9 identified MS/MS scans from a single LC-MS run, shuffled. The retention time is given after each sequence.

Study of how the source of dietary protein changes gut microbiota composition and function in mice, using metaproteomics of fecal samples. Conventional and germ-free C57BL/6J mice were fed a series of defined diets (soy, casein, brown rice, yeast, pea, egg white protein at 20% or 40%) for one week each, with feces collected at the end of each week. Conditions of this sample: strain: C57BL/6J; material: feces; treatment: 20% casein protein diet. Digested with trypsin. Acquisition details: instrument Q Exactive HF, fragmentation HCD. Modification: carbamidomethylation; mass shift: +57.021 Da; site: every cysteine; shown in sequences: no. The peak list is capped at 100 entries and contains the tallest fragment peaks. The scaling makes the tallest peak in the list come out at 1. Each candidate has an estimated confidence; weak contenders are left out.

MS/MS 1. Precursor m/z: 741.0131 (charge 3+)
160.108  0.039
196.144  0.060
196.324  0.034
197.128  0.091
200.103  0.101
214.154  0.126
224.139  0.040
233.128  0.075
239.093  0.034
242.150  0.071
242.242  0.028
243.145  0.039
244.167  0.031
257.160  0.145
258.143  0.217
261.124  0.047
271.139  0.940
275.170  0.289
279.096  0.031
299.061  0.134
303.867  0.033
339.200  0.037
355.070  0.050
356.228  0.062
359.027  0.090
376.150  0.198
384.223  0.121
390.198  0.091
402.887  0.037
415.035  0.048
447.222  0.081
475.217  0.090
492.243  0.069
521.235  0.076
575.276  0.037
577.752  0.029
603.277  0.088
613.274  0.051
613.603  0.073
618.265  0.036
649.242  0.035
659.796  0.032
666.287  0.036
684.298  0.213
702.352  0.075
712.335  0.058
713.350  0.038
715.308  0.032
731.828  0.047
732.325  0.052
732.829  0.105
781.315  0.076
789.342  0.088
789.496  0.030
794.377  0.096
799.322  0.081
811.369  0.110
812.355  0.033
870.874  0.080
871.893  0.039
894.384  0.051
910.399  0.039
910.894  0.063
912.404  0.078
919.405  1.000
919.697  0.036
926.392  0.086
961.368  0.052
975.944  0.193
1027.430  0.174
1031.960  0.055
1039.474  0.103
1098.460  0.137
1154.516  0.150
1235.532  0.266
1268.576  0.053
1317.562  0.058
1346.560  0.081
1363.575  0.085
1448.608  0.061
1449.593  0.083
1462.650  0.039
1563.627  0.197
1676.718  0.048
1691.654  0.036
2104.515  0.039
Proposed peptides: {"AAQLPYDVQHADIDYMDQK": 0.99}
Marked peaks: y15(2+) 919.405; b3 271.139; y2 275.170; y10 1235.532; y2-NH3 258.143; y5 684.298; internal PYD 376.150; y16(2+) 975.944; y8 1027.430; y2-H2O 257.160; y9 1098.460; internal QL-CO 214.154; b4 384.223; internal AQ 200.103; y3 390.198; internal PYDV 475.217; internal PYDVQ 603.277; y13(2+) 789.342; y11 1363.575; y6 799.322; y11-NH3 1346.560; y14(2+) 870.874; y7 912.404; y4 521.235; y6-H2O 781.315; internal QL 242.150; y15-NH3(2+) 910.894; a4 356.228; y12(2+) M+1 732.325; y7-H2O 894.384; y12(2+) 731.828; y4(2+) 261.124; y15-H2O(2+) 910.399; y12 1462.650; a3 243.145; internal QLP 339.200; y5-H2O 666.287; y10(2+) 618.265; internal YD 279.096
Retention time: 84.7 min

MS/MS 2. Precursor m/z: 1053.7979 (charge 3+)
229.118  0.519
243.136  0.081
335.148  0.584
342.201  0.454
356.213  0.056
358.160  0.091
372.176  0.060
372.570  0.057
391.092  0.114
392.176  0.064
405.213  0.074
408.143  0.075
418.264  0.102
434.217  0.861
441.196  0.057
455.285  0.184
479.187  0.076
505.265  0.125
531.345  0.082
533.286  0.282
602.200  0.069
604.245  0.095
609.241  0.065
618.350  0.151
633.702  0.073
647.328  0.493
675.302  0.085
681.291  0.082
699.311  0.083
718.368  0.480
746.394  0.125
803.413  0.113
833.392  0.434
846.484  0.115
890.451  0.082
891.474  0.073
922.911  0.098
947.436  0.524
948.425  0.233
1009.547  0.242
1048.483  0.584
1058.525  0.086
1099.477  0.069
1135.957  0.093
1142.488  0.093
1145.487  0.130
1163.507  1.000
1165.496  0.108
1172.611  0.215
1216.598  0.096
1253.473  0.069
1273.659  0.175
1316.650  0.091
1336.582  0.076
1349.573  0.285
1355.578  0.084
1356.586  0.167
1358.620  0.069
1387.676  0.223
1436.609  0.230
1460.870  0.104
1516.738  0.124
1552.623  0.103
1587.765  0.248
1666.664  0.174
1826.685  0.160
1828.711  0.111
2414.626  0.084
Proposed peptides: {"VEILYQGSWGTVCDDSWDTNDANVVCR": 0.99}
Marked peaks: y10 1163.507; y3 434.217; y2 335.148; y9 1048.483; y8 947.436; b2 229.118; y5 647.328; y6 718.368; b3 342.201; y7 833.392; y11 1349.573; y4 533.286; y12 1436.609; b4 455.285; y14 1666.664; y15 1826.685; b5 618.350; y10-H2O 1145.487; b6 746.394; internal CDD 391.092; b11-H2O 1216.598; b12-NH3 1316.650; b9-H2O 1058.525; y11(2+) 675.302; b8 890.451; internal EI 243.136; internal LYQ 405.213
Retention time: 116.6 min

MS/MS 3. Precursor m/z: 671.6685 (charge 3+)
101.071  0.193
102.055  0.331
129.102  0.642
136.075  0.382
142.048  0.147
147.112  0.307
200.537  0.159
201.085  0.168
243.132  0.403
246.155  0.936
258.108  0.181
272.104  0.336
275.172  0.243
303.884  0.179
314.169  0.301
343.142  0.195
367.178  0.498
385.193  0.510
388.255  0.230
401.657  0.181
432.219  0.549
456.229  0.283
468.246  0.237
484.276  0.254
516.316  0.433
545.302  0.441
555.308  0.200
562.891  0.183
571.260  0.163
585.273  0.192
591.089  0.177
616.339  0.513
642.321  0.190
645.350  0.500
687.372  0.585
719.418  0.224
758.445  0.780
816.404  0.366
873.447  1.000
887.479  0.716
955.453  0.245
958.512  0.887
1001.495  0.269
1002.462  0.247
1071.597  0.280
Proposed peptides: {"LEAAVAEAEQQGEAALADAR": 0.99}
Marked peaks: y9 873.447; y2 246.155; y7 687.372; y4 432.219; y6 616.339; y5 545.302; b2 243.132; immonium E 102.055; b3 314.169; y10 1001.495; b5 484.276; b6 555.308; immonium Q 101.071; internal GEA 258.108
Retention time: 96.0 min

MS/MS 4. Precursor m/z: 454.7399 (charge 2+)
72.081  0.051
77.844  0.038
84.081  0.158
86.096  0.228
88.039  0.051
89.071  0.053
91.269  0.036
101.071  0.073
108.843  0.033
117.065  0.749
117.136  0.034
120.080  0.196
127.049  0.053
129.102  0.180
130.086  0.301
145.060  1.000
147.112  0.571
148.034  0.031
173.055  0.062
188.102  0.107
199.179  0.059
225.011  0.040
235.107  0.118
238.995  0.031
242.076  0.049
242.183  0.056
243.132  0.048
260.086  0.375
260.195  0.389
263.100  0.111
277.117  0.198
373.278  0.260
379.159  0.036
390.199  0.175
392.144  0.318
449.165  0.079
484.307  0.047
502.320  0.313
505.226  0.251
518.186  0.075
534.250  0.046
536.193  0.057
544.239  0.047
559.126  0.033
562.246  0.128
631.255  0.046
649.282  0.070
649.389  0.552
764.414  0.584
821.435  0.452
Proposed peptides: {"SGDFELIK": 0.99}
Marked peaks: b2 145.060; a2 117.065; y6 764.414; y1 147.112; y5 649.389; y7 821.435; y2 260.195; b3 260.086; internal DFE 392.144; y4 502.320; y1-NH3 130.086; y3 373.278; internal DFEL 505.226; immonium L/I 86.096; internal FE 277.117; immonium F 120.080; y1-H2O 129.102; internal FEL 390.199; immonium K-NH3 84.081; internal DF-CO 235.107; internal DF 263.100; internal GDFE 449.165; b5-H2O 518.186; b6 649.282; internal GD 173.055; b5 536.193; y2-H2O 242.183; b2-H2O 127.049; immonium D 88.039; b3-H2O 242.076; internal EL 243.132; y4-H2O 484.307
Retention time: 60.0 min

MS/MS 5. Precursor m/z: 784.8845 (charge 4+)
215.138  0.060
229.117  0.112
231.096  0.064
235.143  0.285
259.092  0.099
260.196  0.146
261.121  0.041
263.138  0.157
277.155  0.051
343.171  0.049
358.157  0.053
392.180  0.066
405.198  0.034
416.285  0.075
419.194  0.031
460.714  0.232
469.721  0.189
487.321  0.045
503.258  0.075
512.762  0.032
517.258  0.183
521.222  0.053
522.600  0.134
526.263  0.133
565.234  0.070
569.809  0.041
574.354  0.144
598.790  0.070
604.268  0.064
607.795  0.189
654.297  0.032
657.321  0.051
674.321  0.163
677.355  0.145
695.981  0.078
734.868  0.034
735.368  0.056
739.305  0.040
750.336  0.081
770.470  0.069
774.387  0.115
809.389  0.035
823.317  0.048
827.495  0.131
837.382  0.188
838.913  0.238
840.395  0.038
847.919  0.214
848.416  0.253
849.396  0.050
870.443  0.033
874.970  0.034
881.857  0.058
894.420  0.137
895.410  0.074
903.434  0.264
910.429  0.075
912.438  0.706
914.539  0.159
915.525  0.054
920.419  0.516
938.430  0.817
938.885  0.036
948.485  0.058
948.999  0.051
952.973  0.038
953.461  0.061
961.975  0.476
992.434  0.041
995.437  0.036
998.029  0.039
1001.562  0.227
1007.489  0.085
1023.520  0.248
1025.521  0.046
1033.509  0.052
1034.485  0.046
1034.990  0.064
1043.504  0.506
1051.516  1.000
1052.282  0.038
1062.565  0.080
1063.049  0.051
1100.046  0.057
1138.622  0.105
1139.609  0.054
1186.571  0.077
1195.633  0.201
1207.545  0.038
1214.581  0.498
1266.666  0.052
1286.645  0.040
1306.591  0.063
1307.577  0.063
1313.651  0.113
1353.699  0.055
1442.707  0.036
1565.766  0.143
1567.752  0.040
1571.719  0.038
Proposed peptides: {"ADRPSFYTIYVEEPDSAGHSSGPVSAGVIK": 0.99}
Marked peaks: b9 1051.516; b8 938.430; y19(2+) 912.438; b8-H2O 920.419; y21(2+) 1043.504; b10 1214.581; y20(2+) 961.975; internal YV-CO 235.143; y19-H2O(2+) 903.434; y18(2+) M+1 848.416; a9 1023.520; y18-H2O(2+) 838.913; b8-H2O(2+) 460.714; y11 1001.562; y18(2+) 847.919; y13 1195.633; b10(2+) 607.795; b8(2+) 469.721; b7 837.382; b9-H2O(2+) 517.258; b6 674.321; y10 914.539; internal YV 263.138; y2 260.196; y15(2+) 677.355; y6 574.354; y17 1565.766; y17(3+) 522.600; b9(2+) 526.263; y9 827.495; y17-H2O(2+) 774.387; b11 1313.651; internal VE 229.117; y12 1138.622; internal EE 259.092; y4 416.285; b10-H2O(2+) 598.790; internal PDSAGH 565.234; y8 770.470; internal YVE 392.180; internal EE-CO 231.096; y21-NH3(2+) 1034.990; y20-NH3(2+) 953.461; internal TI 215.138; y22(2+) 1100.046; y16(2+) M+1 735.368; y15 1353.699; internal YVEE 521.222; internal VEE 358.157; y14 1266.666; b9-H2O 1033.509; b11(2+) 657.321; internal IY 277.155; b3 343.171; b9-NH3 1034.485; y5 487.321; y12(2+) 569.809; b13 1571.719; y20-H2O(2+) 952.973; b12 1442.707; a7 809.389; y16(2+) 734.868; b7(2+) 419.194
Retention time: 112.3 min

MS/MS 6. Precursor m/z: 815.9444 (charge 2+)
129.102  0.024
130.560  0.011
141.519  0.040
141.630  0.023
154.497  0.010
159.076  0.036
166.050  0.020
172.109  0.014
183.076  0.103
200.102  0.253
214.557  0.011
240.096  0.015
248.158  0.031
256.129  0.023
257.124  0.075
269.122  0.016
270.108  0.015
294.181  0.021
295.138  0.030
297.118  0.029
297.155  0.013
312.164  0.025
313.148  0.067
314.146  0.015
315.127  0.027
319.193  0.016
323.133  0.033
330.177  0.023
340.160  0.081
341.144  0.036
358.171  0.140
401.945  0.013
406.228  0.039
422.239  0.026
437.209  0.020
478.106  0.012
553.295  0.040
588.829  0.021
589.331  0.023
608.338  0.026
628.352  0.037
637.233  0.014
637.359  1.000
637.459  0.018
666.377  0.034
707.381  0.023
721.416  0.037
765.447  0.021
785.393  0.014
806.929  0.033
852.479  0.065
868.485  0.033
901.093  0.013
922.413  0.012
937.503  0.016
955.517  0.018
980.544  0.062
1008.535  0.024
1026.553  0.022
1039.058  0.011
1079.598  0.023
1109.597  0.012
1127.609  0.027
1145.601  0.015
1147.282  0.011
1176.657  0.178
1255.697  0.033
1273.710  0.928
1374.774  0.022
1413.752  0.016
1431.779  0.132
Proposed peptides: {"AQGTPPVQSVIFSATK": 0.99}
Marked peaks: y12(2+) 637.359; y12 1273.710; b2 200.102; y11 1176.657; b4 358.171; y14 1431.779; b2-NH3 183.076; b4-H2O 340.160; b3 257.124; y8 852.479; y9 980.544; y5 553.295; y4 406.228; y12-H2O(2+) 628.352; internal GT 159.076; b4-NH3 341.144; y6 666.377; parent-H2O(2+) 806.929; y12-H2O 1255.697; y2 248.158; internal PPVQ 422.239; internal PPVQSV 608.338; y1-H2O 129.102; y11(2+) M+1 589.331; y10 1079.598; y14-H2O(2+) 707.381; a4 330.177; internal GTP 256.129; y7 765.447; internal PPV 294.181; y11(2+) 588.829; b5-H2O 437.209; y3 319.193; b3-NH3 240.096; a2 172.109
Retention time: 72.8 min

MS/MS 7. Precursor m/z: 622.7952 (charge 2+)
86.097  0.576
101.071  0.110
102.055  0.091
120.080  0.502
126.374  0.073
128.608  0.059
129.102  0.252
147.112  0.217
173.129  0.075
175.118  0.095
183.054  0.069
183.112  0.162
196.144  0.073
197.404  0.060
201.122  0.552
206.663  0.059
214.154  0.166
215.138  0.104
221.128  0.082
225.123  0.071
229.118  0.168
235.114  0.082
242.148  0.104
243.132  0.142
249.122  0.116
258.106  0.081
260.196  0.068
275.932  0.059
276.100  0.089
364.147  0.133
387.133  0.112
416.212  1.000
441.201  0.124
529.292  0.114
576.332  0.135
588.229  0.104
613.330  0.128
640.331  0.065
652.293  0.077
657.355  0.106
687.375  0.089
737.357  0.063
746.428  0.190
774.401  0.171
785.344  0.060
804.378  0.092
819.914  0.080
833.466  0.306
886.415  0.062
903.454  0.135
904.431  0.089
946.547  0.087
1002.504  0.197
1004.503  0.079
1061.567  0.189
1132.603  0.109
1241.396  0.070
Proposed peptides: {"[Gln->pyro-Glu]-QSIEM[Oxidation]QLPGDK": 0.98}
Marked peaks: y4 416.212; immonium L/I 86.097; y1-H2O 129.102; y1 147.112; b4 441.201; y5 529.292; immonium Q 101.071; y6 657.355; b5 588.229; y7 804.378; immonium E 102.055; b6-CH4SO 652.293; y6-NH3 640.331
Retention time: 67.7 min

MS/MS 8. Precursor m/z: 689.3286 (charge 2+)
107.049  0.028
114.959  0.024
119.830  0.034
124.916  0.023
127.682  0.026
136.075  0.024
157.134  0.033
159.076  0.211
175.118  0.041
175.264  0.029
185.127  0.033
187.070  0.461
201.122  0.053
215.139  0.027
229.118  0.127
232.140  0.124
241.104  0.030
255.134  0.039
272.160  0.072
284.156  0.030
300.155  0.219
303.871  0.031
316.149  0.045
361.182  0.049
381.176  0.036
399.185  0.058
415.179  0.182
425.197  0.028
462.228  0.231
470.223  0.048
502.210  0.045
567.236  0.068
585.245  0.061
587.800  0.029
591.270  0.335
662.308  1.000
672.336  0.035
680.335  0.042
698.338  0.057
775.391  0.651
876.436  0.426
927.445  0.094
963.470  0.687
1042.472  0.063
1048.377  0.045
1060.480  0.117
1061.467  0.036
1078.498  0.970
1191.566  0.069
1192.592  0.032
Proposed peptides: {"DALDSTLAETEGR": 0.99}
Marked peaks: y6 662.308; y10 1078.498; y9 963.470; y7 775.391; b2 187.070; y8 876.436; y5 591.270; y4 462.228; b3 300.155; a2 159.076; b4 415.179; internal LD 229.118; y2 232.140; y10-H2O 1060.480; a3 272.160; b6-H2O 585.245; b7-H2O 698.338; internal LD-CO 201.122; y3 361.182; b5 502.210; internal LDS 316.149; y1 175.118; y10-NH3 1061.467; internal AL-CO 157.134; internal AL 185.127; internal TL 215.139
Retention time: 64.1 min

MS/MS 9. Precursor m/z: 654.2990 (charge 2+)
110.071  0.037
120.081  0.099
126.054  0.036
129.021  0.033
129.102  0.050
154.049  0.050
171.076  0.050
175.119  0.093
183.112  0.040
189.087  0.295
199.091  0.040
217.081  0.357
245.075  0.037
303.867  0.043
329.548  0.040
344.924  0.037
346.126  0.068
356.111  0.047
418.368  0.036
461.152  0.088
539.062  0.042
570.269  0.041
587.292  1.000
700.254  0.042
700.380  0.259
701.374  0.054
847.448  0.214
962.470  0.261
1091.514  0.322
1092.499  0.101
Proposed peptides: {"SEEDFLPWER": 0.99}
Marked peaks: y4 587.292; b2 217.081; y8 1091.514; a2 189.087; y7 962.470; y5 700.380; y6 847.448; immonium F 120.081; y1 175.119; b4 461.152; b3 346.126; y4-NH3 570.269; internal ED 245.075
Retention time: 89.3 min